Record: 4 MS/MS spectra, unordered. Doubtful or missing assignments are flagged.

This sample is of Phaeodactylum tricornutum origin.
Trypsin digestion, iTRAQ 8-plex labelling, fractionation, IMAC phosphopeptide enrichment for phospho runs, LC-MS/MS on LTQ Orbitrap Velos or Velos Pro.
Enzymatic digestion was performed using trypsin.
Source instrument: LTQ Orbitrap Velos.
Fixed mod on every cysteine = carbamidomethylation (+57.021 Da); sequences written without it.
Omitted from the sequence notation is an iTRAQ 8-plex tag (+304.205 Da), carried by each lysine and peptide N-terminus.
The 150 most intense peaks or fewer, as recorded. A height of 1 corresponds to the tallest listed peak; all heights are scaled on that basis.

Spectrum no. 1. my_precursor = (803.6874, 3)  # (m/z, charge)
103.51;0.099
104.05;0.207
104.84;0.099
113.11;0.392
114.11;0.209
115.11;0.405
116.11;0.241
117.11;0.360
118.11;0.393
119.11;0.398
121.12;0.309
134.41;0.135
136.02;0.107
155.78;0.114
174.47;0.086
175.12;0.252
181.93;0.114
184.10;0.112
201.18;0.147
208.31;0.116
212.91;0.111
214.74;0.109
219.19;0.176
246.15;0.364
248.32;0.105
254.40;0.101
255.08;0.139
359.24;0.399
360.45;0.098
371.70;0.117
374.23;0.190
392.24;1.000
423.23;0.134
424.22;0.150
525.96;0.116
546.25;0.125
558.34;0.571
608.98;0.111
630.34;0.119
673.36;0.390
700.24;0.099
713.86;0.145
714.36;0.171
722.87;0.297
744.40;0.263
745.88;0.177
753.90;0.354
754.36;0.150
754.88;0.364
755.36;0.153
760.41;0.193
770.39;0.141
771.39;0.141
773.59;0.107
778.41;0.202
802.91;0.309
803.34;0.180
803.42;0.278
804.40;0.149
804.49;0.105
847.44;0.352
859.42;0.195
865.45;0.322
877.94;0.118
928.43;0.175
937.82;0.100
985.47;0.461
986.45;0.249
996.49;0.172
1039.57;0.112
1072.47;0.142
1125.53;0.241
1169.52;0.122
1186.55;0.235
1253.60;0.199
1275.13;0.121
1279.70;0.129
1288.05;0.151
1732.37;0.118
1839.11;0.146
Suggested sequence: SPTTSSMENSGS(ph)DADAQIAR (0.95)
Mods: phosphorylation on S12 | Formula: C85[13C]7H154N28[15N]O42PS | Backbone bonds with an ion: 12 of 19 | Order taken from the database: P2-S5, N9-S12, A16-Q17
Peak assignments:
| m/z | ion |
|---|---|
| 175.12 | y1 |
| 246.15 | y2 |
| 359.24 | y3 |
| 558.34 | y5 |
| 673.36 | y6 |
| 744.40 | y7 |
| 859.42 | y8 |
| 392.24 | b1 |
| 778.41 | b5 |
| 865.45 | b6 |
| 996.49 | b7 |
| 1125.53 | b8 |
| 928.43 | y9-H3PO4 |
| 985.47 | y10-H3PO4 |
| 1186.55 | y12-H3PO4 |
| 760.41 | b5-H2O |
| 847.44 | b6-H2O |
| 104.05 | imm(M) |
| 113.11 | tag reporter |
| 114.11 | tag reporter |
| 115.11 | tag reporter |
| 116.11 | tag reporter |
| 117.11 | tag reporter |
| 118.11 | tag reporter |
| 119.11 | tag reporter |
| 121.12 | tag reporter |

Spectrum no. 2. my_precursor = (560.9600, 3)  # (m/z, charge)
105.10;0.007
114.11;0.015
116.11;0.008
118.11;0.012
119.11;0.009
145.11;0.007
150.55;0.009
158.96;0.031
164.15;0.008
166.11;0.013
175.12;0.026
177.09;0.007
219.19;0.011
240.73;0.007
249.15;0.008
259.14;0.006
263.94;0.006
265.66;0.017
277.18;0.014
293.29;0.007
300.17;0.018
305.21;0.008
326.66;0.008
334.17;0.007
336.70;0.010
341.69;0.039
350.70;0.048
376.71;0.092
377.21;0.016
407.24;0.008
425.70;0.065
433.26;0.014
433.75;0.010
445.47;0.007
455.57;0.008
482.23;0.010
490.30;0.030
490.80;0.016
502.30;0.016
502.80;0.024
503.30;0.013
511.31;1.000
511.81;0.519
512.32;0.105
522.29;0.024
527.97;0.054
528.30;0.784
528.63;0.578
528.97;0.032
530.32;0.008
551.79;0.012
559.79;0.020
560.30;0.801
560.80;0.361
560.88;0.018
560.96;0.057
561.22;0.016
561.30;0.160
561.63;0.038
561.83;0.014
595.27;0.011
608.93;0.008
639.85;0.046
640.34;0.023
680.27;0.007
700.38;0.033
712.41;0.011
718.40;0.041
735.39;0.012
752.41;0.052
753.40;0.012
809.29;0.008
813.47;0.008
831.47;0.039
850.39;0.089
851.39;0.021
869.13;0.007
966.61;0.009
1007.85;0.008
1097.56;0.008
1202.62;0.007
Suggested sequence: PQSTIPSAPS(ph)RR (0.75) or PQSTIPS(ph)APSRR (0.15)
Peak assignments, taking the likeliest candidate:
| m/z | ion |
|---|---|
| 175.12 | y1 |
| 166.11 | y2++ |
| 595.27 | y4 |
| 850.39 | y7 |
| 425.70 | y7++ |
| 482.23 | y8++ |
| 530.32 | b2 |
| 718.40 | b4 |
| 831.47 | b5 |
| 249.15 | y4-H3PO4++ |
| 752.41 | y7-H3PO4 |
| 376.71 | y7-H3PO4++ |
| 700.38 | b4-H2O |
| 813.47 | b5-H2O |
| 528.30 | precursor-H3PO4+++ |
| 560.96 | precursor+++ |
| 305.21 | intact tag |
| 114.11 | tag reporter |
| 116.11 | tag reporter |
| 118.11 | tag reporter |
| 119.11 | tag reporter |
| 377.21 | y7-H3PO4++ M+1 |
| 528.63 | precursor-H3PO4+++ M+1 |
| 528.97 | precursor-H3PO4+++ M+2 |
| 851.39 | y7 M+1 |

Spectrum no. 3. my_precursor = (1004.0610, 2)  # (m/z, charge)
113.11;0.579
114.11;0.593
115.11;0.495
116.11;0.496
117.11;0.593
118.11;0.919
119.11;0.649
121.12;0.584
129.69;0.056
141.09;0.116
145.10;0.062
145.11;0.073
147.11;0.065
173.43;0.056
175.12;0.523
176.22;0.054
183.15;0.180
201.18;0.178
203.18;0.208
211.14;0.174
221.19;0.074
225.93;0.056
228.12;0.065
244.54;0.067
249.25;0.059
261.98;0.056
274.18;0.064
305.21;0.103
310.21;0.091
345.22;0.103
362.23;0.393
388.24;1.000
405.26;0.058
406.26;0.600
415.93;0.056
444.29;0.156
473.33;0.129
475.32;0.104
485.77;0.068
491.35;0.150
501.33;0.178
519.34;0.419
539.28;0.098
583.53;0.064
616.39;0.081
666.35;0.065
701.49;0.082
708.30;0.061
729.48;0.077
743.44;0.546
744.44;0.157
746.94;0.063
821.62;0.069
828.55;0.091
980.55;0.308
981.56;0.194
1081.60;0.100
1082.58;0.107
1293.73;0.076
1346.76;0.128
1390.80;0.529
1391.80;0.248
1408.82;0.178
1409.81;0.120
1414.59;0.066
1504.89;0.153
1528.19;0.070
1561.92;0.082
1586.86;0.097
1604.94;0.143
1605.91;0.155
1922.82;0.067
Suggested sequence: TLPLVTPAS(ph)PTTVAVR (0.85) or TLPLVT(ph)PASPTTVAVR (0.15)
Mods: phosphorylation on S9 | Formula: C80[13C]7H152N22[15N]O28P | Backbone bonds with an ion: 9 of 15 | Order taken from the database: T6-S9, P10-T12, A14-V15
Peak assignments, taking the likeliest candidate:
| m/z | ion |
|---|---|
| 175.12 | y1 |
| 345.22 | y3 |
| 444.29 | y4 |
| 743.44 | y7 |
| 406.26 | b1 |
| 519.34 | b2 |
| 616.39 | b3 |
| 729.48 | b4 |
| 828.55 | b5 |
| 980.55 | y10-H3PO4 |
| 1081.60 | y11-H3PO4 |
| 1293.73 | y13-H3PO4 |
| 1390.80 | y14-H3PO4 |
| 501.33 | b2-H2O |
| 491.35 | a2 |
| 183.15 | LP-CO internal |
| 211.14 | LP internal |
| 310.21 | PLV internal |
| 113.11 | tag reporter |
| 114.11 | tag reporter |
| 115.11 | tag reporter |
| 116.11 | tag reporter |
| 117.11 | tag reporter |
| 118.11 | tag reporter |
| 119.11 | tag reporter |
| 121.12 | tag reporter |
| 744.44 | y7 M+1 |
| 981.56 | y10-H3PO4 M+1 |
| 1391.80 | y14-H3PO4 M+1 |

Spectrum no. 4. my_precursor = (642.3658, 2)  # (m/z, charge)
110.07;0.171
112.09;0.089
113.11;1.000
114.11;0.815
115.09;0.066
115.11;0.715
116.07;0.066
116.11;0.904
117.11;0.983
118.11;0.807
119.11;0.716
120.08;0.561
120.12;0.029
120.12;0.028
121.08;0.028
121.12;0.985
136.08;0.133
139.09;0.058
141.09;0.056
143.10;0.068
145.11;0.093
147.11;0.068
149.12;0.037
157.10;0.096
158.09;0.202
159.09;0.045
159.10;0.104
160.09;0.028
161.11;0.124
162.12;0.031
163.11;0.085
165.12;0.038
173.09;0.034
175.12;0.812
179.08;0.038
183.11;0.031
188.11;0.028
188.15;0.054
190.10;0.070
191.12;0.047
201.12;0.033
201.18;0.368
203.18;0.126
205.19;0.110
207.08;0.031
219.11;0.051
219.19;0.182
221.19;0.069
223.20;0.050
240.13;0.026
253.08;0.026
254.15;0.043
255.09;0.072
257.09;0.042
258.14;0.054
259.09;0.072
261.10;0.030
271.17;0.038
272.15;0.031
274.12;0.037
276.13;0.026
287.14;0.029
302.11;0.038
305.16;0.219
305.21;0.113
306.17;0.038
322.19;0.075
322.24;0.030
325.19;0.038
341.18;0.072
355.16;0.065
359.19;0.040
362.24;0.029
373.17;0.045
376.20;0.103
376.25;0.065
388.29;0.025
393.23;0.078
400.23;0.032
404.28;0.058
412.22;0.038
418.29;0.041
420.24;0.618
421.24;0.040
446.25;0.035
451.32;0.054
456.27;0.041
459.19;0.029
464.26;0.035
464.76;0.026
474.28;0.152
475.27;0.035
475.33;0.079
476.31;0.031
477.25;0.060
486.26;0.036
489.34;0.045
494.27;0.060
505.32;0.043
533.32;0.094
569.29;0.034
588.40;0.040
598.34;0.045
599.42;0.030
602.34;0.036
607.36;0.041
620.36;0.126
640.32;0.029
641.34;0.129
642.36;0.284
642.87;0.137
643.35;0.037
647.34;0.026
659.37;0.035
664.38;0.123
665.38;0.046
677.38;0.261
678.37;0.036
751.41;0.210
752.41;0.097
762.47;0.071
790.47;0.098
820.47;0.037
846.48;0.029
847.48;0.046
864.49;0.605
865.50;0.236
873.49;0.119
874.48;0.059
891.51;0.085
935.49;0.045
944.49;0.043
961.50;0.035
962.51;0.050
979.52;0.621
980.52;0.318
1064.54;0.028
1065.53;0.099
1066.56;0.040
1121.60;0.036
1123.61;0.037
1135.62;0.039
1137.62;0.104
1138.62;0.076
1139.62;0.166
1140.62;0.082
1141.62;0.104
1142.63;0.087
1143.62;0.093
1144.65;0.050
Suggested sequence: DLSGLTAFR (0.99)
Mods: only the fixed ones | Formula: C50[13C]7H94N15[15N]O17 | Backbone bonds with an ion: 8 of 8 | Order taken from the database: none
Peak assignments:
| m/z | ion |
|---|---|
| 175.12 | y1 |
| 322.19 | y2 |
| 393.23 | y3 |
| 494.27 | y4 |
| 607.36 | y5 |
| 664.38 | y6 |
| 751.41 | y7 |
| 864.49 | y8 |
| 420.24 | b1 |
| 533.32 | b2 |
| 620.36 | b3 |
| 677.38 | b4 |
| 790.47 | b5 |
| 891.51 | b6 |
| 158.09 | y1-NH3 |
| 305.16 | y2-NH3 |
| 376.20 | y3-NH3 |
| 477.25 | y4-NH3 |
| 647.34 | y6-NH3 |
| 846.48 | y8-H2O |
| 602.34 | b3-H2O |
| 659.37 | b4-H2O |
| 873.49 | b6-H2O |
| 505.32 | a2 |
| 762.47 | a5 |
| 173.09 | TA internal |
| 183.11 | LS-H2O internal |
| 191.12 | AF-CO internal |
| 201.12 | LS internal |
| 219.11 | AF internal |
| 240.13 | LSG-H2O internal |
| 258.14 | LSG internal |
| 359.19 | SGLT internal |
| 112.09 | imm(R-NH3) |
| 113.11 | tag reporter |
| 114.11 | tag reporter |
| 115.11 | tag reporter |
| 116.11 | tag reporter |
| 117.11 | tag reporter |
| 118.11 | tag reporter |
| 119.11 | tag reporter |
| 120.12 | tag reporter |
| 120.12 | tag reporter |
| 121.12 | tag reporter |
| 306.17 | y2-NH3 M+1 |
| 421.24 | b1 M+1 |
| 665.38 | y6 M+1 |
| 752.41 | y7 M+1 |
| 865.50 | y8 M+1 |